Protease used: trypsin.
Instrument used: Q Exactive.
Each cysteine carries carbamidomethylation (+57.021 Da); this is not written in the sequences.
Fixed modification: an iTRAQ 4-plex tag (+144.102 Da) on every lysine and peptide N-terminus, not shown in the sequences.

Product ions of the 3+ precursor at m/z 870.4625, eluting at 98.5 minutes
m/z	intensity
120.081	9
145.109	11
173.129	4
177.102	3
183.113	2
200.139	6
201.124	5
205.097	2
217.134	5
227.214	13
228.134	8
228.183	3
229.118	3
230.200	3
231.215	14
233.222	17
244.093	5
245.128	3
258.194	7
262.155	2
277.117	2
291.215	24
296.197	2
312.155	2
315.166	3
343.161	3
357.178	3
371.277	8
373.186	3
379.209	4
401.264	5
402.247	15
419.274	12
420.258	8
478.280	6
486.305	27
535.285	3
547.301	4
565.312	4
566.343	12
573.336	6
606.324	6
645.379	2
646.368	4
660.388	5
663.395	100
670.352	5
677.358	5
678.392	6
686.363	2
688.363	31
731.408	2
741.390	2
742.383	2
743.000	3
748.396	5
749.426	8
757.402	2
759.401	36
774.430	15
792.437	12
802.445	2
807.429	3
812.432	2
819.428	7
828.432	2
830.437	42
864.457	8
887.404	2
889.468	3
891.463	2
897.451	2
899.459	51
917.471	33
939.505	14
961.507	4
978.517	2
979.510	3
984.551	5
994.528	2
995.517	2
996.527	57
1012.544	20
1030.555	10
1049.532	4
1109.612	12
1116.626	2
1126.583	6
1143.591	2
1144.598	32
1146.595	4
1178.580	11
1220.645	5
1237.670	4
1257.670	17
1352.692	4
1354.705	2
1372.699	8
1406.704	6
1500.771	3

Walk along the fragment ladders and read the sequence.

The precursor at m/z 870.4625, charge 3+, has a neutral mass of 2608.366 Da.

y series, C-terminal end first, starting from the mass of water plus a proton (19.018):
y1 291.215: +272.197 = K(+144.10)
y2 419.274: +128.059 = Q
y3 566.343: +147.069 = F
y4 663.395: +97.052 = P
y5 792.437: +129.042 = E
y6 939.505: +147.068 = F
y7 996.527: +57.022 = G
y8 1109.612: +113.085 = L/I
y9 1237.670: +128.058 = Q
y10 1352.692: +115.022 = D
Last y ion to MH+: 1256.68 = a gap, not read here

b ladder, read from the N-terminal end, beginning with a proton (1.007):
b1 258.194: +257.187 = L/I with the terminal +144.10
b2 371.277: +113.083 = L/I
b3 486.305: +115.028 = a gap consistent with D
b4 573.336: +87.031 = S
b5 688.363: +115.027 = D
b6 759.401: +71.038 = A
b7 830.437: +71.036 = A
b8 917.471: +87.034 = S
b9 1030.555: +113.084 = L/I
b10 1144.598: +114.043 = N
b11 1257.670: +113.072 = L/I
b12 1372.699: +115.029 = D
b13 1500.771: +128.072 = Q

Result: LL{115.028}SDAASLNLDQLGFEPFQK, incomplete where a mass is shown. Leu and Ile weigh the same, so both are written L.

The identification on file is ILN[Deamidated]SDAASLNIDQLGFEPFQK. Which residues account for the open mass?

115.028 = N[Deamidated] (calculated 115.027)
Its calculated mass is 2608.363 Da, and the precursor gives 2608.366.

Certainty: very strong
Peak assignments: 120.08 -> imm F, 145.11 -> cleaved tag, 173.13 -> int. SL-CO, 177.10 -> int. GF-CO, 183.11 -> int. SL-H2O, 200.14 -> int. LN-CO, 201.12 -> int. SL, 205.10 -> int. GF, 217.13 -> int. PF-CO, 228.13 -> int. LN, 229.12 -> int. LN[Deamidated], 230.20 -> a1, 244.09 -> int. DQ, 245.13 -> int. PF, 258.19 -> b1, 277.12 -> int. FE, 291.22 -> y1, 315.17 -> int. SLN, 343.16 -> int. NID, 357.18 -> int. IDQ, 371.28 -> b2, 373.19 -> int. PFQ, 401.26 -> y2-H2O, 402.25 -> y2-NH3, 419.27 -> y2, 486.31 -> b3, 566.34 -> y3, 573.34 -> b4, 646.37 -> y4-NH3, 663.40 -> y4, 670.35 -> b5-H2O, 688.36 -> b5, 731.41 -> a6, 741.39 -> b6-H2O, 759.40 -> b6, 774.43 -> y5-H2O, 792.44 -> y5, 802.45 -> a7, 812.43 -> b7-H2O, 830.44 -> b7, 864.46 -> precursor-H2O+++, 899.46 -> b8-H2O, 917.47 -> b8, 939.51 -> y6, 961.51 -> y16++, 978.52 -> y7-H2O, 979.51 -> y7-NH3, 996.53 -> y7, 1012.54 -> b9-H2O, 1030.56 -> b9, 1109.61 -> y8, 1126.58 -> b10-H2O, 1144.60 -> b10, 1220.65 -> y9-NH3, 1237.67 -> y9, 1257.67 -> b11, 1352.69 -> y10, 1354.71 -> b12-H2O, 1372.70 -> b12, 1500.77 -> b13